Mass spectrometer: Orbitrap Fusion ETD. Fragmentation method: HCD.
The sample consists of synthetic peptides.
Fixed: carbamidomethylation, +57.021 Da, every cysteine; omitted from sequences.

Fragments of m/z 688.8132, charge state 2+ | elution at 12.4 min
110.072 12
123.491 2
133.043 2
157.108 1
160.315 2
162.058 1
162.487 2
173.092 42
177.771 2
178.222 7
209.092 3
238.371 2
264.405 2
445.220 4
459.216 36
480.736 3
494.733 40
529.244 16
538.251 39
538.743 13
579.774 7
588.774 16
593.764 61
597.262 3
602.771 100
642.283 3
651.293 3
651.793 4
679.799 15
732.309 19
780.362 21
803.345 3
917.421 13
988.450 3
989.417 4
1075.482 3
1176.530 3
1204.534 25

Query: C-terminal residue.
Glycine (G)

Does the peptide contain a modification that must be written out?
Modifications to report: none.

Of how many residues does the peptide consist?
14 residues in total.

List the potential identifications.
RGSYGSTAHASEPG
Assignment confidence: 0.99

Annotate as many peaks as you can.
{"imm. H": 110.072, "y(2)": 173.092, "b(9)++": 459.216, "b(10)++": 494.733, "b(11)-H2O++": 529.244, "b(11)++": 538.251, "b(11)++ 13C": 538.743, "b(12)-H2O++": 593.764, "y(6)": 597.262, "b(12)++": 602.771, "b(13)-H2O++": 642.283, "b(13)++": 651.293, "b(13)++ 13C": 651.793, "p-H2O++": 679.799, "b(8)": 780.362, "b(9)": 917.421, "b(10)": 988.450, "b(11)": 1075.482, "a(12)": 1176.530, "b(12)": 1204.534}

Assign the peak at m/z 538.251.
The annotation at m/z 538.251 is b(11)++, which stands for the first 11 residues (RGSYGSTAHAS), charge 2+.

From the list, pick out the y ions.
y2 and y6.

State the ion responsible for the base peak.
m/z 602.771 is assigned as b(12)++, that is, the first 12 residues (RGSYGSTAHASE), charge 2+.